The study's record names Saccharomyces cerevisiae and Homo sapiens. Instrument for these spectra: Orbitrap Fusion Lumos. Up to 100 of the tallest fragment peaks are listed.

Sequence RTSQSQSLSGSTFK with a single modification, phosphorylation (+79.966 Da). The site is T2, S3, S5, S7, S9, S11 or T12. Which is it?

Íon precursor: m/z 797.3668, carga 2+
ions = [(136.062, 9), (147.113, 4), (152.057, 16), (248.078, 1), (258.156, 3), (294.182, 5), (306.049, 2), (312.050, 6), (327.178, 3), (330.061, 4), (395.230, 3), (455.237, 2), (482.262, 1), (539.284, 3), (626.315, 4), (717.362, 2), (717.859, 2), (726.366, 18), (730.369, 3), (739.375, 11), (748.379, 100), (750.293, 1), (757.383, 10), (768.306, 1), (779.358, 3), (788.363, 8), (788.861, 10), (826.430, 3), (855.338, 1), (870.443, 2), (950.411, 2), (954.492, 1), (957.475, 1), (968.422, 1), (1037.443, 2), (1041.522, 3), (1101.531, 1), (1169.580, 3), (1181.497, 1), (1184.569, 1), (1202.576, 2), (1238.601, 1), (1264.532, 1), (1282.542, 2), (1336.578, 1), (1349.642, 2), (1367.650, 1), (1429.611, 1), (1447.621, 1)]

The modification sits at S3, so the peptide is RTS[+79.9663]QSQSLSGSTFK. Ion evidence (b2 at 258.156 and y12 at 1336.578) fits S3, not T2. For y10 at 1041.522 and y11 at 1169.580, S3 gives a match and placement on S5 gives none. Ion evidence (y8 at 826.430, y10 at 1041.522 and y11 at 1169.580) fits S3, not S7.

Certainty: 98%
Assigned peaks: y1 at 147.113; y2 at 294.182; y3 at 395.230; y4 at 482.262; y5 at 539.284; y6 at 626.315; y8 at 826.430; y9 at 954.492; y10 at 1041.522; y11 at 1169.580; y12 at 1336.578; b2 at 258.156; b6 at 768.306; b7 at 855.338; b8 at 968.422; b13 at 1447.621; y12-H3PO4 at 1238.601; b3-H3PO4 at 327.178; b4-H3PO4 at 455.237; b6-H2O at 750.293; b8-H3PO4 at 870.443; b8-H2O at 950.411; b9-H3PO4 at 957.475; b9-H2O at 1037.443; b11-H3PO4 at 1101.531; b11-H2O at 1181.497; b12-H3PO4 at 1202.576; b12-H2O at 1282.542; b13-H3PO4 at 1349.642; b13-H2O at 1429.611; parent-H3PO4^2 at 748.379; parent-H2O^2 at 788.363; parent-NH3^2 at 788.861